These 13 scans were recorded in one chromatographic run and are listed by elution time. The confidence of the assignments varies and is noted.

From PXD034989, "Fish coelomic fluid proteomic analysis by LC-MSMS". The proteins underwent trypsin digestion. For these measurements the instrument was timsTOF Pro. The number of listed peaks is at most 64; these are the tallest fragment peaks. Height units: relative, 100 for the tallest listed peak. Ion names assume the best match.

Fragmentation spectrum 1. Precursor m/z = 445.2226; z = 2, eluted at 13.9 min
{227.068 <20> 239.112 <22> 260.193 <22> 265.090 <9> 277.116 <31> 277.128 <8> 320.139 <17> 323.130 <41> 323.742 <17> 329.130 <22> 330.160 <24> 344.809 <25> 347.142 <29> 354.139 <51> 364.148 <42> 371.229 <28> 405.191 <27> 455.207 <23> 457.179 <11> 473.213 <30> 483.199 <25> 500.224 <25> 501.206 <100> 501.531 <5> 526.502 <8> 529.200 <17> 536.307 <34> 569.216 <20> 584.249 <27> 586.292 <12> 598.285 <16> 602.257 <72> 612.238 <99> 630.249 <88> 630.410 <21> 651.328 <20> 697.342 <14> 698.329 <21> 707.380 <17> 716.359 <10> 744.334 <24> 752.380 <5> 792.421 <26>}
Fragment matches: y2 +LK at 260.193; y4 +FE at 536.307; y5 +D at 651.328; y6 +T at 752.380; b2 +HT at 239.112; b3 +D at 354.139; b4 +F at 501.206; b5 +E at 630.249; y3-H2O at 371.229; b4-H2O at 483.199; b5-H2O at 612.238; a4 at 473.213; a5 at 602.257; int FE at 277.116; int TDF at 364.148
Assignment: HTDFELK
Certainty: very strong
Error: -3.9 ppm
Backbone bonds with an ion: 5 of 6
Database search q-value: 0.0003

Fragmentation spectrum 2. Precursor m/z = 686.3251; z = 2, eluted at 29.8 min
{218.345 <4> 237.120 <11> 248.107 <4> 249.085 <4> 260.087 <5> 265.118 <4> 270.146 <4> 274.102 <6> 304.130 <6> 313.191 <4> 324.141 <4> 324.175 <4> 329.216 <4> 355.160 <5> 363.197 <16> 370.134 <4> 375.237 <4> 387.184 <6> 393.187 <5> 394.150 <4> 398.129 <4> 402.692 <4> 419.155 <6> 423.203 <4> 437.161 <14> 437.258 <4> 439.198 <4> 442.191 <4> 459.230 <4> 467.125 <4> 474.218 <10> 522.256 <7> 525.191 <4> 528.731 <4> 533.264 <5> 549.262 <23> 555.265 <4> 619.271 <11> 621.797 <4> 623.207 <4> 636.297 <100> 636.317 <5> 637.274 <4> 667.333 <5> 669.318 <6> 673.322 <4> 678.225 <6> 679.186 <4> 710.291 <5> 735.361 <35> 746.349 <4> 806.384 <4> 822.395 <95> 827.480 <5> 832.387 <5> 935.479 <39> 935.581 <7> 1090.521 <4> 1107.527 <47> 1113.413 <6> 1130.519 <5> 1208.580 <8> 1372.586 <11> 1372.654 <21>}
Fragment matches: y3 +STR at 363.197; y5 +AD at 549.262; y6 +S at 636.297; y7 +V at 735.361; y8 +S at 822.395; y9 +L at 935.479; y11 +GD at 1107.527; y12 +T at 1208.580; b2 +YT at 265.118; b4 +GD at 437.161; y8-H2O++ at 402.692; b3-H2O at 304.130; b4-H2O at 419.155; b6-H2O at 619.271; a2 at 237.120; int TGD at 274.102; int TGDL at 387.184
Assignment: YTGDLSVSADSTR
Certainty: very strong
Error: +3.1 ppm
Backbone bonds with an ion: 8 of 12
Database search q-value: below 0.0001

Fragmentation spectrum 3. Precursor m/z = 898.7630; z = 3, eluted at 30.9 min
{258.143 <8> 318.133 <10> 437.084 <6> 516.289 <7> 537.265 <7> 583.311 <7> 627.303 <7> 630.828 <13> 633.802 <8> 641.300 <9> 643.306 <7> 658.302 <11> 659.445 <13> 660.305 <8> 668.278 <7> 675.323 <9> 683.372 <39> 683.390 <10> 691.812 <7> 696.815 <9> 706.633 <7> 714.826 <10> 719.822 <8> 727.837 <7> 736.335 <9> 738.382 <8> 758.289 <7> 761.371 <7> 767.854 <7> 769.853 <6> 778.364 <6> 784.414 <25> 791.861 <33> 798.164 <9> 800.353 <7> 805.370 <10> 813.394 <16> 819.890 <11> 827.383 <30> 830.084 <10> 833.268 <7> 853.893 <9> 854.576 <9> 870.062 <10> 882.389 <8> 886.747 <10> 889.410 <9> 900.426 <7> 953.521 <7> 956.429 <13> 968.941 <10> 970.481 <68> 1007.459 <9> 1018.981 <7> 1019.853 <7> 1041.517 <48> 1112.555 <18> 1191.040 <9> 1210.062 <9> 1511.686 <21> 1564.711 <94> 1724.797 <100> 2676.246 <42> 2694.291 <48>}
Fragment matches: y5++ at 258.143; y7 +PA at 683.372; y8 +T at 784.414; y10 +AD at 970.481; y11 +A at 1041.517; y12 +A at 1112.555; y22++ at 1018.981; b3 +TES at 318.133; b6 +KPD at 658.302; b13++ at 641.300; b14++ +T at 691.812; b15 +E at 1511.686; b16++ +A at 791.861; b17++ +A at 827.383; b18 +A at 1724.797; b26++ at 1210.062; b16-H2O at 1564.711; b18-H2O++ at 853.893; b19-H2O++ at 889.410; int PPPSSA at 537.265
Assignment: TESKPDPPPSSASTEAAAADTPAPAAEK
Certainty: strong
Error: +0.1 ppm
Backbone bonds with an ion: 12 of 27
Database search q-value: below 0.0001

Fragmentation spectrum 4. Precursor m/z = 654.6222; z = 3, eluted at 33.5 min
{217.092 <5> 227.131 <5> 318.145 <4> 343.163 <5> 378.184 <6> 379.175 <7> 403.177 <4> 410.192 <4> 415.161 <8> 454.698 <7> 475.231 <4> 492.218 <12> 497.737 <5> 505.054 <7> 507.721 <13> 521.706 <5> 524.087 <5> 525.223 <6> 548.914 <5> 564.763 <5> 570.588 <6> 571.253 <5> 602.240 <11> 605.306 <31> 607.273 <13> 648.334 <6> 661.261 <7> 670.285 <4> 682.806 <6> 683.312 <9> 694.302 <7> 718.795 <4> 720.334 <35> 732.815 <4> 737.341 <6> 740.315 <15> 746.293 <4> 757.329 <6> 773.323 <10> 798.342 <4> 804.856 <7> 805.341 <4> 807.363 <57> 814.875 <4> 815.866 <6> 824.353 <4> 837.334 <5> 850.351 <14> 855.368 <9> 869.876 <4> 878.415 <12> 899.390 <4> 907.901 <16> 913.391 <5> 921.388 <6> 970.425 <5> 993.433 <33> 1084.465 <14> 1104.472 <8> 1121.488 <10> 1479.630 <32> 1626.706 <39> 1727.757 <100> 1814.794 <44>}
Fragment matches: y3 +C(cam)AK at 378.184; y4 +N at 492.218; y5 +I at 605.306; y6 +D at 720.334; y7 +S at 807.363; y8 +A at 878.415; y9 +D at 993.433; y10 +Q at 1121.488; y12++ +KD at 682.806; y13 +D at 1479.630; y13++ at 740.315; y14 +F at 1626.706; y15 +T at 1727.757; y16 +S at 1814.794; y16++ at 907.901; b9 at 1084.465; y10-NH3 at 1104.472; y14-H2O++ at 804.856; y14-NH3++ at 805.341; y15-H2O++ at 855.368; b3-H2O at 318.145; b7-NH3 at 824.353; b12-H2O++ at 670.285; b16-H2O++ at 899.390; int DIN at 343.163; y12++ isotope at 683.312
Assignment: FSTFDKDQDASDINC(cam)AK
Certainty: very strong
Error: -1.3 ppm
Backbone bonds with an ion: 13 of 16
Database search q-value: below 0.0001

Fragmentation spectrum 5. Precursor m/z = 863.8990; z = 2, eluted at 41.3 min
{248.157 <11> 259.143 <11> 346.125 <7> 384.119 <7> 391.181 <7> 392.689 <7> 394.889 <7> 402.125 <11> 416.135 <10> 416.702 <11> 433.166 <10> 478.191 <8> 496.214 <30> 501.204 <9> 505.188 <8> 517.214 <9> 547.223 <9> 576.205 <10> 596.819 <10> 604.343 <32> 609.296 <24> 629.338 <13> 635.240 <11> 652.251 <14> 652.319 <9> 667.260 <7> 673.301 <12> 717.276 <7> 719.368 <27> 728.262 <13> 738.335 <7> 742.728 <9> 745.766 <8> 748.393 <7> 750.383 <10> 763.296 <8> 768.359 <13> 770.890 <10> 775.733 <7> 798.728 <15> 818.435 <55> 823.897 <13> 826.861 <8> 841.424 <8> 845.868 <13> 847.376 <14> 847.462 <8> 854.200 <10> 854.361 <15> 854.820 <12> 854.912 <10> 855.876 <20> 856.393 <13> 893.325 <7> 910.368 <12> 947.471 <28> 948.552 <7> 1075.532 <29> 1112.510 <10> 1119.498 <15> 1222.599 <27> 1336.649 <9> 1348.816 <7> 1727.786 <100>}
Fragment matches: y6 at 604.343; y7 +D at 719.368; y8 +V at 818.435; y9 +E at 947.471; y10 +Q at 1075.532; y11 +F at 1222.599; y12 +N at 1336.649; b5 at 505.188; b6 +F at 652.251; y2-NH3 at 259.143; y14-NH3++ at 768.359; b6-NH3 at 635.240; b7-NH3 at 763.296; int DTNF at 478.191
Assignment: SSDTNFQEVDGVATTR
Certainty: strong
Error: +1.7 ppm
Backbone bonds with an ion: 7 of 15
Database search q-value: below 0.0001

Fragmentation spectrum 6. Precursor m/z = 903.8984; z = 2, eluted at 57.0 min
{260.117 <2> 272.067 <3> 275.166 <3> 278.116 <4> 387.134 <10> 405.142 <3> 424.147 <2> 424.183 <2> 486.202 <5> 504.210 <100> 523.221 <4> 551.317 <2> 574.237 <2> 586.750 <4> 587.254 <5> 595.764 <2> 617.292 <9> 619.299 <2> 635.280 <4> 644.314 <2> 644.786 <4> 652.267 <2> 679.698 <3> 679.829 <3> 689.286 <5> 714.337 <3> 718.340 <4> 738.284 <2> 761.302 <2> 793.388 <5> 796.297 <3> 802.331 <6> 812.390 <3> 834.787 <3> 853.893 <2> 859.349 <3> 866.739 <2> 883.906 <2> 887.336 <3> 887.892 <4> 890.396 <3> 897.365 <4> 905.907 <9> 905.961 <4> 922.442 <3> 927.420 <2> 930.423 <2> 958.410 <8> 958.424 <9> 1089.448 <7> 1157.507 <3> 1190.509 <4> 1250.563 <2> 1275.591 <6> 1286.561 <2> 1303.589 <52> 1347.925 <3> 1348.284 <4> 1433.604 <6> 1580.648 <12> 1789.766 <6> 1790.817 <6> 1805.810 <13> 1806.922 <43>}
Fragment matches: y2 +C(cam)V at 278.116; y4 +PE at 504.210; y5 +L at 617.292; y6 +T at 718.340; b6 at 802.331; b7 +G at 859.349; b8 +V at 958.410; b9 +M at 1089.448; b10 +T at 1190.509; b10++ at 595.764; b11 +L at 1303.589; y4-H2O at 486.202; b10-H2O++ at 586.750; b10-NH3++ at 587.254; b11-NH3 at 1286.561; a8 at 930.423; a11 at 1275.591; int PEC(cam) at 387.134
Assignment: RQQC(cam)NDGVMTLPEC(cam)V
Certainty: very strong
Error: -2.0 ppm
Backbone bonds with an ion: 7 of 14
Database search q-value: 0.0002

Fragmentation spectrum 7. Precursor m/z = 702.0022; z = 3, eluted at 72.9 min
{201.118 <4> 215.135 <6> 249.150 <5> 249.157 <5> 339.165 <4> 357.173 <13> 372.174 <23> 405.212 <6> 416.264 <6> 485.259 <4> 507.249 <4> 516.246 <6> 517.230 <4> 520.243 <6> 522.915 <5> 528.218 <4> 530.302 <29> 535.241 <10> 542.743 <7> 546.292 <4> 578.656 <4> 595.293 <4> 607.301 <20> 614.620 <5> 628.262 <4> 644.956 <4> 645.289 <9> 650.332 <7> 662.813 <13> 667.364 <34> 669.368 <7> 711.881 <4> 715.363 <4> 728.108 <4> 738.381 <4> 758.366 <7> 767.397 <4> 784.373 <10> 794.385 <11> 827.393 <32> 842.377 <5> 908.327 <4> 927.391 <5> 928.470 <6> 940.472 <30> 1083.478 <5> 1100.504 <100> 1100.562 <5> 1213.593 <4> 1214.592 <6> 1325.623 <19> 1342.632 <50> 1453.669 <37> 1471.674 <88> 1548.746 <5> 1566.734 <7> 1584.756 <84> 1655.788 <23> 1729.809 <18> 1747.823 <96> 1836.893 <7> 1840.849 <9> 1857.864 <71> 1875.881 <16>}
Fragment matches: y3 +QIR at 416.264; y4 +N at 530.302; y5 +H at 667.364; y6 +C(cam) at 827.393; y7 +L at 940.472; y8 +C(cam) at 1100.504; y9 +L at 1213.593; y9++ at 607.301; y10 +E at 1342.632; y11 +E at 1471.674; y12 +L at 1584.756; y13 +Y at 1747.823; y14 +Q at 1875.881; b3 +DLQ at 357.173; b4 +Y at 520.243; y5-NH3 at 650.332; y8-NH3 at 1083.478; y10-NH3 at 1325.623; y10-H2O++ at 662.813; y11-H2O at 1453.669; y12-H2O at 1566.734; y12-NH3++ at 784.373; y13-H2O at 1729.809; y14-H2O at 1857.864; b3-H2O at 339.165; int LEE at 372.174; int LQY at 405.212; int LEEL at 485.259; int ELC(cam)L at 516.246; int YLEE at 535.241; y9 isotope at 1214.592
Assignment: DLQYLEELC(cam)LC(cam)HNQIR
Certainty: very strong
Error: -1.4 ppm
Backbone bonds with an ion: 12 of 15
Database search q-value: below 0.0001

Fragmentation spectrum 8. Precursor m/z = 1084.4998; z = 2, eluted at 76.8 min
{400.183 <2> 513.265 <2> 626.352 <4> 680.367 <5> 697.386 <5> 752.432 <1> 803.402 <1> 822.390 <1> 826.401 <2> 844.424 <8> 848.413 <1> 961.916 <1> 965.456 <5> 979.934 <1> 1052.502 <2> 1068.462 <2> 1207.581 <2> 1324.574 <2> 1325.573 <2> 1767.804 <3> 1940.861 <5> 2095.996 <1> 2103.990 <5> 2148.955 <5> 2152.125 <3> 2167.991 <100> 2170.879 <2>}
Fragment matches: y11 at 1324.574; y17 at 1940.861; b4 at 400.183; b5 +L at 513.265; b6 +L at 626.352; b7 +A at 697.386; b8 +M(ox) at 844.424; parent-CH4SO++ at 1052.502; parent at 2167.991; y11 isotope at 1325.573
Assignment: NIGDLLAM(ox)PYGC(cam)GEQNMLR
Certainty: strong
Error: -0.5 ppm
Backbone bonds with an ion: 6 of 18
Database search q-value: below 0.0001

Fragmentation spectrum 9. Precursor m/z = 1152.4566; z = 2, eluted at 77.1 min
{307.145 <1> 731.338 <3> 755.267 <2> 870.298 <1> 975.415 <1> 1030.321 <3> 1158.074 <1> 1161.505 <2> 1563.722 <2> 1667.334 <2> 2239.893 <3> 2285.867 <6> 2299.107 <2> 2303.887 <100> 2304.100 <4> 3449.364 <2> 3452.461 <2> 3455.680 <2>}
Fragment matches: y2 +C(cam)K at 307.145; y6 at 755.267; y7 +D at 870.298; y8 +C(cam) at 1030.321; b6 at 731.338; b8 +DE at 975.415; b9 +W at 1161.505; parent at 2303.887
Assignment: SQEC(cam)LLDEWIC(cam)DGEM(ox)DC(cam)K
Certainty: strong
Error: +5.9 ppm
Backbone bonds with an ion: 7 of 17
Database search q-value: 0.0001

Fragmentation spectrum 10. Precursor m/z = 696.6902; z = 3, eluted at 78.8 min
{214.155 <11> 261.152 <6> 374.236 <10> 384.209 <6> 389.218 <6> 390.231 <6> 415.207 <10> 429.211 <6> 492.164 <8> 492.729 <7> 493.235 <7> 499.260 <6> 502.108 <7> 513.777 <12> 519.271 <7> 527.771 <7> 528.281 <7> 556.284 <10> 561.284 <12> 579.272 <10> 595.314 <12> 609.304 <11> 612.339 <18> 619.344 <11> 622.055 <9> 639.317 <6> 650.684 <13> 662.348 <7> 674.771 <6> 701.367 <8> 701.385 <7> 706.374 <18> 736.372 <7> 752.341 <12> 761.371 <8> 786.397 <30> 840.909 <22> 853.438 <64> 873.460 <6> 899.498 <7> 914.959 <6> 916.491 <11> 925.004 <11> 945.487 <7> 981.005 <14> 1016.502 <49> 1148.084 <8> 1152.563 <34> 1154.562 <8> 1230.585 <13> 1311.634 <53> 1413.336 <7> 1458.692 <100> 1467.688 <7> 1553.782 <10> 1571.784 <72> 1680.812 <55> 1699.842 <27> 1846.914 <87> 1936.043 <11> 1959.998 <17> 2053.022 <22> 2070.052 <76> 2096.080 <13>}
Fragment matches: y3 +GGK at 261.152; y4 +L at 374.236; y7 +SGT at 619.344; y8 +S at 706.374; y9 +F at 853.438; y10 +Y at 1016.502; y13 +GTH at 1311.634; y14 +F at 1458.692; y15 +L at 1571.784; y15++ at 786.397; y16 +Q at 1699.842; y17 +F at 1846.914; y18 +I at 1959.998; b3 +QIF at 389.218; y15-H2O at 1553.782; y17-H2O++ at 914.959; b4-H2O at 499.260; b9-H2O++ at 527.771; b10-H2O++ at 609.304; a2 at 214.155
Assignment: QIFQLFGTHYFSSGTLGGK
Certainty: very strong
Error: +0.5 ppm
Backbone bonds with an ion: 12 of 18
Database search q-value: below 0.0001

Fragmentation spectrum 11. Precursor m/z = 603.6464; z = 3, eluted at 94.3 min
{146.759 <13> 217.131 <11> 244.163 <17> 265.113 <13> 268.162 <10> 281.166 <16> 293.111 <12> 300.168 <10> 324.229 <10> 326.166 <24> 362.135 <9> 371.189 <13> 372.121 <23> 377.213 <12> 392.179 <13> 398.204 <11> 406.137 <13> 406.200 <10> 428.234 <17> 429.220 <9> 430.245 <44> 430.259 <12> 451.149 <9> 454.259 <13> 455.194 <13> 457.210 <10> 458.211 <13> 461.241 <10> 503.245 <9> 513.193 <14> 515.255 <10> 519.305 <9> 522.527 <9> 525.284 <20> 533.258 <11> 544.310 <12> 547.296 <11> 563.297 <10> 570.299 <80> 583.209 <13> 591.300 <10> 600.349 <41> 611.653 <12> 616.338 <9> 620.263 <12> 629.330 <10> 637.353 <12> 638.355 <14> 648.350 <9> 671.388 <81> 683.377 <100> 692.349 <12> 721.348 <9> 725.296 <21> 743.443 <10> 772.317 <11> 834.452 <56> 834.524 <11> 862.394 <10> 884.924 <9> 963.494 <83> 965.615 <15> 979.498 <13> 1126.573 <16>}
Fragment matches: y2 +PK at 244.163; y3 +W at 430.245; y5 +GI at 600.349; y6 +A at 671.388; y7 +Y at 834.452; y8 +E at 963.494; y9 +Y at 1126.573; b4 at 457.210; b5 +L at 570.299; b6 +I at 683.377; int YE at 293.111; int PLI at 324.229; int IYE at 406.200; int PLIYE at 616.338
Assignment: LMDPLIYEYAGIWPK
Certainty: strong
Next best: LMEPVIYEYAGIWPK (very weak)
The evidence is split between these peptides.
Error: -2.5 ppm
Backbone bonds with an ion: 9 of 14
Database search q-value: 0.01

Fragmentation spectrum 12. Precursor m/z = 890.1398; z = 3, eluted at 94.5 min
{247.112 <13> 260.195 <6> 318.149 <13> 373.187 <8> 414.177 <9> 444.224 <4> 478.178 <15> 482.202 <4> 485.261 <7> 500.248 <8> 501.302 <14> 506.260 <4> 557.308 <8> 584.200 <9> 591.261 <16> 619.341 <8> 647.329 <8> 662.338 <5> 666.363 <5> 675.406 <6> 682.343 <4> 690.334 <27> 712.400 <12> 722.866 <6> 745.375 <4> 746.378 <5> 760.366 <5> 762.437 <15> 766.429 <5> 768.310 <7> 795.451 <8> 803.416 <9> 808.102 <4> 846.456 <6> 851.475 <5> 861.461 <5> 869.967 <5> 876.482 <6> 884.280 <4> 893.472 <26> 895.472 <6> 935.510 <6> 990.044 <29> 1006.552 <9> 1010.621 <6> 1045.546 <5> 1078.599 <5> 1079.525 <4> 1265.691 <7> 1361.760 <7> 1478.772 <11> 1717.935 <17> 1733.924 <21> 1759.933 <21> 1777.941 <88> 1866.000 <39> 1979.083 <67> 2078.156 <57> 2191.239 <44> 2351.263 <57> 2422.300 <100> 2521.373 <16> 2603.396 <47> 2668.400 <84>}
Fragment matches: y2 +LK at 260.195; y7 at 675.406; y8 +S at 762.437; y9 +M at 893.472; y10 +L at 1006.552; y16++ at 795.451; y18 +FE at 1866.000; y19 +L at 1979.083; y19++ at 990.044; y20 +V at 2078.156; y21 +I at 2191.239; y22 +C(cam) at 2351.263; y23 +A at 2422.300; y23+++ at 808.102; y24 +V at 2521.373; b2 +M(ox)V at 247.112; b3 +A at 318.149; b4 +C(cam) at 478.178; b5 +I at 591.261; b6 +V at 690.334; b7 +L at 803.416; b9 +FE at 1079.525; b4-CH4SO at 414.177; a6 at 662.338; parent at 2668.400; int VAC(cam)I at 444.224; int FETK at 506.260
Assignment: M(ox)VAC(cam)IVLFETKPSVALMSSLAGSLK
Certainty: very strong
Error: -2.8 ppm
Backbone bonds with an ion: 13 of 24
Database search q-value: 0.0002

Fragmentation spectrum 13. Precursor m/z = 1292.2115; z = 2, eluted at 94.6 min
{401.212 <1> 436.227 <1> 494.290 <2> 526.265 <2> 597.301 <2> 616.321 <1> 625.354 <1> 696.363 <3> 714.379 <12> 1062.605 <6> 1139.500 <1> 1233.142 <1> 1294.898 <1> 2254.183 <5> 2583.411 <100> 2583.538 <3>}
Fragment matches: y4 at 494.290; b7 at 714.379; b5-H2O at 526.265; b6-H2O at 597.301; b7-H2O at 696.363; parent at 2583.411
Assignment: EPGIFAVPVNAAGLSVPQSAALALYK
Certainty: weak